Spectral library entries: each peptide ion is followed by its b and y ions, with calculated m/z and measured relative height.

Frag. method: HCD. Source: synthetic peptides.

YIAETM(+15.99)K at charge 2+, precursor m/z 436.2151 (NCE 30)
595.276/10000 (y(5)); 395.196/1952 (y(3)); 708.360/1650 (y(6)); 277.155/1556 (b(2)); 147.113/1116 (y(1)); 294.148/944 (y(2)); 524.238/856 (y(4)); 348.192/109 (b(3))

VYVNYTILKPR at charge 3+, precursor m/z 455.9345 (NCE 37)
513.351/10000 (y(4)); 727.482/8687 (y(6)); 272.172/7549 (y(2)); 626.435/6636 (y(5)); 263.139/5488 (b(2)); 400.267/5190 (y(3)); 1004.589/4658 (y(8)); 890.546/4319 (y(7))
175.119/2588 (y(1)); 364.245/1702 (y(6)^2); 445.777/1229 (y(7)^2); 502.798/1167 (y(8)^2); 313.721/712 (y(5)^2); 552.332/396 (y(9)^2); 1103.657/331 (y(9)); 257.179/307 (y(4)^2)
362.207/148 (b(3)); 633.864/58 (y(10)^2); 639.314/51 (b(5)); 200.637/32 (y(3)^2)

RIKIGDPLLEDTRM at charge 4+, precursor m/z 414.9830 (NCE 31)
447.282/10000 (b(8)^2); 407.207/6777 (y(3)); 522.234/4841 (y(4)); 651.277/4626 (y(5)); 683.420/4248 (b(6)); 390.740/3174 (b(7)^2); 342.214/1770 (b(6)^2); 150.058/1439 (y(1))
503.824/787 (b(9)^2); 764.361/719 (y(6)); 568.393/687 (b(5)); 306.159/649 (y(2))

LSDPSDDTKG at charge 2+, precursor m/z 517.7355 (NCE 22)
719.321/10000 (y(7)); 834.348/9038 (y(8)); 201.123/5708 (b(2)); 921.380/4553 (y(9)); 417.677/3730 (y(8)^2); 316.150/3606 (b(3)); 305.182/1498 (y(3)); 360.164/1344 (y(7)^2)

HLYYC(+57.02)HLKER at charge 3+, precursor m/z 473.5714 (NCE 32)
584.782/10000 (y(8)^2); 545.341/8076 (y(4)); 432.257/7529 (y(3)); 251.150/7197 (b(2)); 641.324/5703 (y(9)^2); 503.250/5186 (y(7)^2); 682.399/4585 (y(5)); 175.119/3882 (y(1))
842.430/3669 (y(6)); 421.719/3220 (y(6)^2); 737.308/3059 (b(5)); 341.703/2340 (y(5)^2); 1005.493/2147 (y(7)); 437.687/1808 (b(6)^2); 304.162/1683 (y(2)); 414.214/1613 (b(3))
577.277/1547 (b(4)); 494.229/338 (b(7)^2); 874.366/330 (b(6)); 273.174/318 (y(4)^2); 1168.557/276 (y(8)); 558.276/192 (b(8)^2); 622.798/139 (b(9)^2)

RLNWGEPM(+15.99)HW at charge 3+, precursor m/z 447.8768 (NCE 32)
627.336/10000 (b(5)); 342.156/8853 (y(2)); 384.235/8384 (b(3)); 586.244/6689 (y(4)); 293.626/3535 (y(4)^2); 205.097/2391 (y(1)); 756.379/2302 (b(6)); 570.315/2297 (b(4))
245.099/1847 (y(3)^2); 270.192/1447 (b(2)); 489.191/1367 (y(3)); 772.308/705 (y(6)); 314.172/469 (b(5)^2)

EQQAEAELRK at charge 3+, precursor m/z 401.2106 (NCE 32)
616.378/10000 (y(5)); 416.298/8091 (y(3)); 545.341/7017 (y(4)); 308.692/4863 (y(5)^2); 408.732/3757 (y(7)^2); 745.420/3655 (y(6)); 373.214/2012 (y(6)^2); 303.214/2001 (y(2))
147.113/1709 (y(1)); 816.457/1624 (y(7)); 528.259/1349 (b(9)^2); 258.108/970 (b(2)); 208.653/814 (y(3)^2); 273.174/454 (y(4)^2); 472.762/379 (y(8)^2); 457.204/251 (b(4))

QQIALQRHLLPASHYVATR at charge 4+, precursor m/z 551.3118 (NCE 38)
609.336/10000 (y(5)); 446.272/7974 (y(4)); 501.262/4304 (y(9)^2); 347.204/3445 (y(3)); 1001.516/3286 (y(9)); 373.701/2374 (y(6)^2); 175.119/2166 (y(1)); 746.394/1598 (y(6))
417.217/1309 (y(7)^2); 611.680/995 (y(16)^3); 904.464/963 (y(8)); 257.124/933 (b(2)); 452.735/514 (y(8)^2); 588.001/512 (y(15)^3); 557.804/476 (y(10)^2); 276.167/443 (y(2))
881.497/371 (y(15)^2); 601.362/361 (b(10)^2); 550.306/319 (y(14)^3); 1114.600/302 (y(10)); 917.016/293 (y(16)^2); 544.820/231 (b(9)^2); 370.208/203 (b(3)); 824.955/195 (y(14)^2)
488.278/172 (b(8)^2); 507.620/159 (y(13)^3); 305.171/158 (y(5)^2); 1201.716/138 (b(10))